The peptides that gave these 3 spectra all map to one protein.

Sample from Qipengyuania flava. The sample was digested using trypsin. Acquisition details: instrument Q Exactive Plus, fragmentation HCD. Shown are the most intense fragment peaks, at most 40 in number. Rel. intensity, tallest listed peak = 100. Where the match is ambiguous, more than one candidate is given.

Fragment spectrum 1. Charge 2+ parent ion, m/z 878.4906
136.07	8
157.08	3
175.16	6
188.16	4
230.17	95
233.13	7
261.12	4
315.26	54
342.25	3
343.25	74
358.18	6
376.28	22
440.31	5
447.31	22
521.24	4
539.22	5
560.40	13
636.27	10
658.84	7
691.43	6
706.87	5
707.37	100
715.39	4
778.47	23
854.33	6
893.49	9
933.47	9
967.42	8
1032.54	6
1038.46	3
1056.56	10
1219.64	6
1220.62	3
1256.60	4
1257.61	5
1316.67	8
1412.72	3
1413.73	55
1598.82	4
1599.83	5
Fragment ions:
136.07 immonium Y
230.17 cleaved tag
233.13 int(PY-CO)
261.12 int(PY)
315.26 a1
343.25 b1
358.18 int(PPY)
376.28 y1
440.31 b2
447.31 y2
521.24 int(PPYY)
539.22 int(PYYD)
560.40 y3
636.27 int(PPYYD)
658.84 y9++
691.43 y4
707.37 y10++
778.47 y5
893.49 y6
1056.56 y7
1316.67 y9
1413.73 y10
ID: [+229.1629]-IPPYYDSMIAK[+229.1629] - almost certain, 99%

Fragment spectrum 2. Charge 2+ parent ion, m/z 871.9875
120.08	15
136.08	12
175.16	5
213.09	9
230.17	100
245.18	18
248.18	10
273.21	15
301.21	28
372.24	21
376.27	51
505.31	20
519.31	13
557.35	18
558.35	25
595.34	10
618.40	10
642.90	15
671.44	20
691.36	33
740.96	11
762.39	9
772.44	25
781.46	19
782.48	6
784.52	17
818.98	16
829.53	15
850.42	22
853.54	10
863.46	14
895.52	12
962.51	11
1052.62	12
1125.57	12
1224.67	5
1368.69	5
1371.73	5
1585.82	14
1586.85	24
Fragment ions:
120.08 immonium F
136.08 immonium Y
230.17 cleaved tag
273.21 a1
301.21 b1
372.24 b2
376.27 y1
505.31 y2
519.31 b3
618.40 y3
691.36 b5
762.39 b6
781.46 y4
962.51 b8
1052.62 y7
1125.57 b9
1224.67 y9
1371.73 y10
ID: [+229.1629]-AAFGDATVYIEK[+229.1629] - almost certain, 99%

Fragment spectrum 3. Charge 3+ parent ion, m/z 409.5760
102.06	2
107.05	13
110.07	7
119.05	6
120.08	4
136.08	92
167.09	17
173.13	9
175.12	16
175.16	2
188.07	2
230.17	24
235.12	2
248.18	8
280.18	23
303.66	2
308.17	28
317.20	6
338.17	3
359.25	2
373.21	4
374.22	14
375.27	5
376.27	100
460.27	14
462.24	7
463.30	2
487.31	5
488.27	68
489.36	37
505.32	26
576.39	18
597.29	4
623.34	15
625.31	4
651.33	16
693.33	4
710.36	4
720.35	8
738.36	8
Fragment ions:
136.08 immonium Y
230.17 cleaved tag
317.20 b1
359.25 y1-NH3
374.22 b2
376.27 y1
460.27 a3
488.27 b3
489.36 y2
576.39 y3
623.34 a4
651.33 b4
710.36 a5
720.35 b5-H2O
738.36 b5
ID: [+229.1629]-SGNYSIK[+229.1629] - almost certain, 99%

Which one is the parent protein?
Biotin carboxylase (accC, A0A3T1CHK6).

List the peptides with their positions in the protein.
AAFGDATVYIEK (191-202), IPPYYDSMIAK (377-387), SGNYSIK (432-438).

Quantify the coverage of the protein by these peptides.
Coverage by residue: 30 of 449 (7%).